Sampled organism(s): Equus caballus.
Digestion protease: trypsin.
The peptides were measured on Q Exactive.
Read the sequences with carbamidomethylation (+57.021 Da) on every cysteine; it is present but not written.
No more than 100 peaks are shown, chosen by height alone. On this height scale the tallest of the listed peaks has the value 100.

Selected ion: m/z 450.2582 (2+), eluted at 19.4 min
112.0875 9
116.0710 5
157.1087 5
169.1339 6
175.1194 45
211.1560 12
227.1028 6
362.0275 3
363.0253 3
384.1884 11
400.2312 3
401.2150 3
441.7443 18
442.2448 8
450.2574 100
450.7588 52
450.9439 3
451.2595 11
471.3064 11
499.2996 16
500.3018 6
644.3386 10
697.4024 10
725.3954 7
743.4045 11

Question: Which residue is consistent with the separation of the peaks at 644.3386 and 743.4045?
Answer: Gap 99.0659: valine (V), residue mass 99.0684.

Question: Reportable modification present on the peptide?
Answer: No modifications to list.

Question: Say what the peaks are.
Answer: 175.1194 is y1+ +R | 401.2150 is y3+ +PE | 644.3386 is y5+ +KD | 743.4045 is y6+ +V | 499.2996 is b4+ | 725.3954 is b6+ +PE | 157.1087 is y1-H2O+ | 384.1884 is y3-NH3+ | 471.3064 is a4+ | 697.4024 is a6+ | 441.7443 is parent-NH3++ | 450.2574 is parent++ | 227.1028 is internal PE | 112.0875 is imm. R-NH3 | 442.2448 is parent-NH3++ iso1 | 450.7588 is parent++ iso1 | 451.2595 is parent++ iso2 | 500.3018 is b4+ iso1

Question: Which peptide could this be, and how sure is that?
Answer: {"RVKDPER": 0.98}